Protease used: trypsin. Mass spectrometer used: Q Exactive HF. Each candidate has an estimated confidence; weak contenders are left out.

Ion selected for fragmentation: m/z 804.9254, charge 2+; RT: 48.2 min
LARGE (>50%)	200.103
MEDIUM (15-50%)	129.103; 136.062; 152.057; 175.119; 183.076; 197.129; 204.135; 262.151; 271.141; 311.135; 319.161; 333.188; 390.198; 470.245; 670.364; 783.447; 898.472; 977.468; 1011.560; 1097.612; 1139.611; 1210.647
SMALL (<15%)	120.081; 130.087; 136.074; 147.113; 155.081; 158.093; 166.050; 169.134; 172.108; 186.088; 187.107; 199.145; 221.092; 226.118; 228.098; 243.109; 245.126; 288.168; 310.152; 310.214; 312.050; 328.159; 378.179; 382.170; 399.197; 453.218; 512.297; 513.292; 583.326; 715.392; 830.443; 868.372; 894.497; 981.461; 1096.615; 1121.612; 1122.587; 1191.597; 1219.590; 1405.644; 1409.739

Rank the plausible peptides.
AQAQAQLDLSIHGTR (prob. 99%)

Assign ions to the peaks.
175.119 = y1 | 333.188 = y3 | 583.326 = y5 | 670.364 = y6 | 783.447 = y7 | 898.472 = y8 | 1011.560 = y9 | 1210.647 = y11 | 1409.739 = y13 | 200.103 = b2 | 271.141 = b3 | 399.197 = b4 | 1139.611 = b11 | 158.093 = y1-NH3 | 453.218 = y4-NH3 | 183.076 = b2-NH3 | 382.170 = b4-NH3 | 1122.587 = b11-NH3 | 172.108 = a2 | 328.159 = internal QAQ

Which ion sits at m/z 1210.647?
The annotation at m/z 1210.647 is y11, which stands for the last 11 residues (AQLDLSIHGTR), charge 1+.

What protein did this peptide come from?
HlyD-family secretion protein (PMI3432, B4F2J9, Proteus mirabilis), residues 87 to 101.